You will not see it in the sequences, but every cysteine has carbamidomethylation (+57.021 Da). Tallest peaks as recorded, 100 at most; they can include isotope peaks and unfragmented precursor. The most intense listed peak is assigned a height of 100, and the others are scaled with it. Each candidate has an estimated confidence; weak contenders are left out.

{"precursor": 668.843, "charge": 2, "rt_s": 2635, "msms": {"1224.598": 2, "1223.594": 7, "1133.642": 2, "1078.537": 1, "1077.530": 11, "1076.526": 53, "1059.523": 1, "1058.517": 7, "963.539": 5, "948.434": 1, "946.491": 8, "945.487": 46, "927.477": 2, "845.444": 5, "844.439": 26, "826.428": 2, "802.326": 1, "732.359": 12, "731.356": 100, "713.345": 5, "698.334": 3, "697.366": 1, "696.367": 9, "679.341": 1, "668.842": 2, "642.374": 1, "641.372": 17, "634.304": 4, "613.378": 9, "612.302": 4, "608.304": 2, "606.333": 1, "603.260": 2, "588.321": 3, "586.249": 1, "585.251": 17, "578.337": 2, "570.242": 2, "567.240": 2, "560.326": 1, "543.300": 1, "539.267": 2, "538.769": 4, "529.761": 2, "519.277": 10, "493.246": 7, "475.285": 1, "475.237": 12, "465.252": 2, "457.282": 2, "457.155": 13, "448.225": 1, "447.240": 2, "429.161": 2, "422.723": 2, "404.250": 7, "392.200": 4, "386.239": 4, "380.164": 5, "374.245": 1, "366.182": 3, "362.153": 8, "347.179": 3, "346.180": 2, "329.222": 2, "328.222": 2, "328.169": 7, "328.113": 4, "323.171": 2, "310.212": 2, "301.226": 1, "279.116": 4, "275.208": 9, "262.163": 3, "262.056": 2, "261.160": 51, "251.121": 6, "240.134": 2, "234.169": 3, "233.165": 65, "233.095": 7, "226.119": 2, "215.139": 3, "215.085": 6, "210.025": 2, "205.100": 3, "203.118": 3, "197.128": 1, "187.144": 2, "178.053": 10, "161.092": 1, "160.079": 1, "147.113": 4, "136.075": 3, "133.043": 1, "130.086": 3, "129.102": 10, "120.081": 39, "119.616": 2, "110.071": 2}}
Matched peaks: 120.081: Imm-F; 129.102: y1-H2O; 130.086: y1-NH3; 147.113: y1; 187.144: internal TL-CO; 197.128: internal TL-H2O; 205.100: internal MT-CO; 215.085: internal MT-H2O; 215.139: internal TL; 233.095: internal MT; 233.165: a2; 234.169: a2 M+1; 251.121: internal FM-CO; 261.160: b2; 262.163: b2 M+1; 275.208: y2; 279.116: internal FM; 328.113: internal PDD; 328.169: internal MTL-H2O; 346.180: internal MTL; 362.153: internal FMT-H2O; 366.182: y6++; 380.164: internal FMT; 386.239: y3-H2O; 392.200: b3; 404.250: y3; 422.723: y7++; 457.155: internal PDDE; 465.252: a4; 475.237: b4-H2O; 493.246: b4; 519.277: y4; 529.761: y9-H2O++; 538.769: y9++; 539.267: y9++ M+1; 578.337: a5; 585.251: internal PDDEK; 586.249: internal PDDEK M+1; 588.321: b5-H2O; 606.333: b5; 612.302: y10++; 634.304: y5; 668.842: parent++; 713.345: y6-H2O; 731.356: y6; 732.359: y6 M+1; 826.428: y7-H2O; 844.439: y7; 845.444: y7 M+1; 927.477: y8-H2O; 945.487: y8; 946.491: y8 M+1; 1058.517: y9-H2O; 1059.523: y9-H2O M+1; 1076.526: y9; 1077.530: y9 M+1; 1078.537: y9 M+2; 1223.594: y10; 1224.598: y10 M+1
Potential peptides: {"LFMTLPDDEKK": "secure, 99%"}
Elemental formula: C60H97N13O19S | Calculated monoisotopic mass: 1335.6744 Da | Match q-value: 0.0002 | Order taken from the database: none

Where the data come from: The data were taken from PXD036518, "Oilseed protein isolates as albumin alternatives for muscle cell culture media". Recorded for this sample: organism: Brassica napus; material: rapeseed protein isolate; extract: alkaline extraction, acid precipitation, soluble at pH 7.2, ultrafiltration 3 kDa. Enzyme: trypsin. Data were collected with HCD fragmentation on Orbitrap Exploris 480.